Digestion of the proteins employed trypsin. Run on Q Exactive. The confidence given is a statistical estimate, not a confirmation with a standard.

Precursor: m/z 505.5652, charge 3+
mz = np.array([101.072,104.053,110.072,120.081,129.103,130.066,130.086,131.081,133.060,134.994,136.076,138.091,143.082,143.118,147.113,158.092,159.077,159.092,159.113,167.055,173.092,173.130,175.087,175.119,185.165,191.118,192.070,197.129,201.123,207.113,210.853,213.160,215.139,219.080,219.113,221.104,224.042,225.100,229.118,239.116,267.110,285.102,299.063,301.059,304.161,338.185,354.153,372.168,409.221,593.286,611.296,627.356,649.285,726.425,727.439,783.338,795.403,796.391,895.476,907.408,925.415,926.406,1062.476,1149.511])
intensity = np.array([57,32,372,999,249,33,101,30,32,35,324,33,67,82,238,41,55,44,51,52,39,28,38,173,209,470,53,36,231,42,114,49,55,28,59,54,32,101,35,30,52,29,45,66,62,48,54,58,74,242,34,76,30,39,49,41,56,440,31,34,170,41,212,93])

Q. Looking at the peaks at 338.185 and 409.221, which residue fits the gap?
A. Difference 71.036, in line with alanine (A) (residue mass 71.037).

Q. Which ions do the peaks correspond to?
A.
m/z 101.072: Imm-Q
m/z 110.072: Imm-H
m/z 120.081: Imm-F
m/z 136.076: Imm-Y
m/z 158.092: y1-NH3
m/z 159.092: Imm-W
m/z 175.119: y1
m/z 191.118: a2
m/z 219.113: b2
m/z 225.100: int. SH
m/z 239.116: int. HE-CO
m/z 267.110: int. HE
m/z 338.185: y2
m/z 372.168: int. FSH
m/z 409.221: y3
m/z 593.286: y4-H2O
m/z 611.296: y4
m/z 907.408: y7-H2O
m/z 925.415: y7
m/z 1062.476: y8
m/z 1149.511: y9

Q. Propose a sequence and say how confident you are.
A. AFFSHEGQW(+15.99)AYR, 90%

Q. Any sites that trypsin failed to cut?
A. The peptide contains none.

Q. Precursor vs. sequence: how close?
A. The calculated m/z is 505.5652, so the error is -0.1 ppm.

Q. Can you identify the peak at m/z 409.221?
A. That's y3 at m/z 409.221, in other words the last 3 residues (AYR), charge 1+.

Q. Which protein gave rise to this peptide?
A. D-alanine--D-alanyl carrier protein ligase (dltA, P39581), residues 368 to 379.